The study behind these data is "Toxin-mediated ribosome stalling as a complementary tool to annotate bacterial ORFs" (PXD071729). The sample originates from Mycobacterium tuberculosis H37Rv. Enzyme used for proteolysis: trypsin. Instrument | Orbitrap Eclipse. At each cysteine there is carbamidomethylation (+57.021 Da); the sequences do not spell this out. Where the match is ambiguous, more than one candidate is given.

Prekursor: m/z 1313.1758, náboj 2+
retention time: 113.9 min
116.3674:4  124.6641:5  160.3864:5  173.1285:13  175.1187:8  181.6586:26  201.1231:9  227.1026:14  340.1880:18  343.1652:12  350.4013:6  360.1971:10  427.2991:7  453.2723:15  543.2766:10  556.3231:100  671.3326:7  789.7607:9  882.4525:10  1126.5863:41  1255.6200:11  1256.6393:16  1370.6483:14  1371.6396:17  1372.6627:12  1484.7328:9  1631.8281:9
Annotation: [(173.1285, "a2"), (175.1187, "y1"), (201.1231, "b2"), (227.1026, "int(PE)"), (340.1880, "int(PEL)"), (360.1971, "y3"), (453.2723, "int(PELL)"), (543.2766, "b5"), (556.3231, "y5"), (882.4525, "b8"), (1126.5863, "y11"), (1255.6200, "y12"), (1370.6483, "y13")]
Leading candidate: SLINDPELLFLDEPTSGLDPVNAR
Estimated confidence: good, 90%
Modified residues: none; Chemical formula: C116H185N29O40; Calculated mass: 2624.3334 Da; Error: +1.4 ppm; Intensity explained: 65%; Observed mass: 2624.337 Da; Residues the ladder does not order: S1-L2, I3-D5, P6-L8, L9-L11, P14-D19, P20-V21, N22-A23